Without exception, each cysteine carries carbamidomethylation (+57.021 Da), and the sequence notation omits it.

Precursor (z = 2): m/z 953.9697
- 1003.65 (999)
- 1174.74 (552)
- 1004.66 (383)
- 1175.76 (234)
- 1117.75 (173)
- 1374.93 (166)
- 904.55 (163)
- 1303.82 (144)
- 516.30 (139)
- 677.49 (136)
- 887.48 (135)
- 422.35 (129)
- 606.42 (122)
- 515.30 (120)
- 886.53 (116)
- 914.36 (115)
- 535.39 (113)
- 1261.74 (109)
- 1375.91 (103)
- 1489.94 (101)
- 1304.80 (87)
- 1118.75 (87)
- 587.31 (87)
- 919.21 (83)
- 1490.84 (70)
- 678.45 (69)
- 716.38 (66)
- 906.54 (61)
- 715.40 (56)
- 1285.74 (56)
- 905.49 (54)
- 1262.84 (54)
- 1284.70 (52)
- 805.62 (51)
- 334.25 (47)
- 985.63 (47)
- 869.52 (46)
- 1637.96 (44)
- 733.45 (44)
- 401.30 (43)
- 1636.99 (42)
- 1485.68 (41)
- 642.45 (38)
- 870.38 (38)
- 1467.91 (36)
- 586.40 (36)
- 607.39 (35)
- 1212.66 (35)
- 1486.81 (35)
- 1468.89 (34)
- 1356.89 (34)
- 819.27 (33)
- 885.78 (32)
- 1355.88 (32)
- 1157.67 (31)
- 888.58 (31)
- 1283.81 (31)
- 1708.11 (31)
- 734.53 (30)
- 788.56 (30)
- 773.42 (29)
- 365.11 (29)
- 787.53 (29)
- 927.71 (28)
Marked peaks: no assignments
Assignment: no peptide assigned
Precursor neutral mass: 1905.925 Da

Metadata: Enzyme: trypsin. Fragment masses are of low resolution, good to about 0.5 m/z.